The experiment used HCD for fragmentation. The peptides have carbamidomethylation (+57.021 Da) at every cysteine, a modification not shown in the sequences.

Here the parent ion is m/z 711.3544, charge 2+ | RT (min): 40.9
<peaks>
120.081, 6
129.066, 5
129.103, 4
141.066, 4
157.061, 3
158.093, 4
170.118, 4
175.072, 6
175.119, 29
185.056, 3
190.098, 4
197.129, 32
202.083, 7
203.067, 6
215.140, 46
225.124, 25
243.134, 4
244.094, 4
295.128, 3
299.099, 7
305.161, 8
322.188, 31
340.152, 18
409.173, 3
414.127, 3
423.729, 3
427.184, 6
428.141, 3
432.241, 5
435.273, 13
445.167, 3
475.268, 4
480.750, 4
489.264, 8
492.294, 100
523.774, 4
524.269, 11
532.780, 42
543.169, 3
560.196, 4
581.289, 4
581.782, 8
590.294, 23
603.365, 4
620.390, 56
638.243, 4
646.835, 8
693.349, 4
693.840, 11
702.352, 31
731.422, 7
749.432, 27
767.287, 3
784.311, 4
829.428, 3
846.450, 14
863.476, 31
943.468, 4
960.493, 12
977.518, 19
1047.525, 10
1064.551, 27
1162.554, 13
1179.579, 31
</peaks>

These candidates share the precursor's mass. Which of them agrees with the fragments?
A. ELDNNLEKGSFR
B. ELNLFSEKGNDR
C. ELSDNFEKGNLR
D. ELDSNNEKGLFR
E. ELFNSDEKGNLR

Candidate D, ELDSNNEKGLFR. The b and y ions that match come to 8 for A, 5 for B, 9 for C, 16 for D and 5 for E.

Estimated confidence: 0.99
Assignments: y(1) at 175.119, y(2) at 322.188, y(3) at 435.273, y(4) at 492.294, y(5) at 620.390, y(6) at 749.432, y(7) at 863.476, y(7)++ at 432.241, y(8) at 977.518, y(8)++ at 489.264, y(9) at 1064.551, y(9)++ at 532.780, y(10) at 1179.579, y(10)++ at 590.294, y(11)++ at 646.835, b(2) at 243.134, y(1)-NH3 at 158.093, y(2)-NH3 at 305.161, y(4)-NH3 at 475.268, y(5)-NH3 at 603.365, y(6)-H2O at 731.422, y(7)-NH3 at 846.450, y(7)-NH3++ at 423.729, y(8)-NH3 at 960.493, y(8)-NH3++ at 480.750, y(9)-NH3 at 1047.525, y(9)-H2O++ at 523.774, y(9)-NH3++ at 524.269, y(10)-NH3 at 1162.554, y(10)-H2O++ at 581.289, y(10)-NH3++ at 581.782, b(2)-H2O at 225.124, b(3)-H2O at 340.152, b(4)-H2O at 427.184, b(7)-H2O at 784.311, a(2) at 215.140, precursor-H2O++ at 702.352, DS-CO internal at 175.072, DS-H2O internal at 185.056, SN internal at 202.083, DS internal at 203.067, NE internal at 244.094, SNNE internal at 445.167, F immonium at 120.081